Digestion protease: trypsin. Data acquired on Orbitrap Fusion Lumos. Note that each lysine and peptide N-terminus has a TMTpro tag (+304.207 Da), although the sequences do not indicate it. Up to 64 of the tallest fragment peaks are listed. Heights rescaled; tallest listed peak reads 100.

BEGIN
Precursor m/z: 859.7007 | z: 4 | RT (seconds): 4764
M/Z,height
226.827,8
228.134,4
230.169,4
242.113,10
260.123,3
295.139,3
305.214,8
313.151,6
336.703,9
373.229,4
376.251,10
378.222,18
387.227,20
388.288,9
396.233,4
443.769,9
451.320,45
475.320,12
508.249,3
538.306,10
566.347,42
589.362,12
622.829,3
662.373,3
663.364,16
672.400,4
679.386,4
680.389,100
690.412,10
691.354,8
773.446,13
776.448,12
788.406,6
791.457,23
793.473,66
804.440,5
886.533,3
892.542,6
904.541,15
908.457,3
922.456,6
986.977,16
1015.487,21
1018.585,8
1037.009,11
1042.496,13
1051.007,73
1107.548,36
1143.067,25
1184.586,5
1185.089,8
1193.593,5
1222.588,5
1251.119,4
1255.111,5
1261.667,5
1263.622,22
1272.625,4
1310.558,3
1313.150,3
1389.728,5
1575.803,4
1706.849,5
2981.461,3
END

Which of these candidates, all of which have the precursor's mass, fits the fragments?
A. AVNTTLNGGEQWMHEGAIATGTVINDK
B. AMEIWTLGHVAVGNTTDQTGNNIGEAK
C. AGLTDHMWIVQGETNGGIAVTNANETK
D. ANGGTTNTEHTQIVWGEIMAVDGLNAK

A; AVNTTLNGGEQWMHEGAIATGTVINDK.

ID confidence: high
Peak assignments: 228.134 (LN internal); 242.113 (TGT-H2O internal); 260.123 (TGT internal); 305.214 (whole tag); 376.251 (b1); 451.320 (y1); 475.320 (b2); 566.347 (y2); 589.362 (b3); 662.373 (y3-H2O); 663.364 (y3-NH3); 672.400 (b4-H2O); 680.389 (y3); 690.412 (b4); 773.446 (b5-H2O); 776.448 (y4-NH3); 791.457 (b5); 793.473 (y4); 886.533 (b6-H2O); 892.542 (y5); 904.541 (b6); 922.456 (b14++); 986.977 (b15++); 1015.487 (b16++); 1018.585 (b7); 1042.496 (b17-NH3++); 1051.007 (b17++); 1107.548 (b18++); 1143.067 (b19++); 1184.586 (b20-H2O++); 1185.089 (b20-NH3++); 1193.593 (b20++); 1261.667 (b10); 1263.622 (b22-H2O++); 1272.625 (b22++); 1313.150 (b23-H2O++); 1389.728 (b11); 1575.803 (b12); 1706.849 (b13)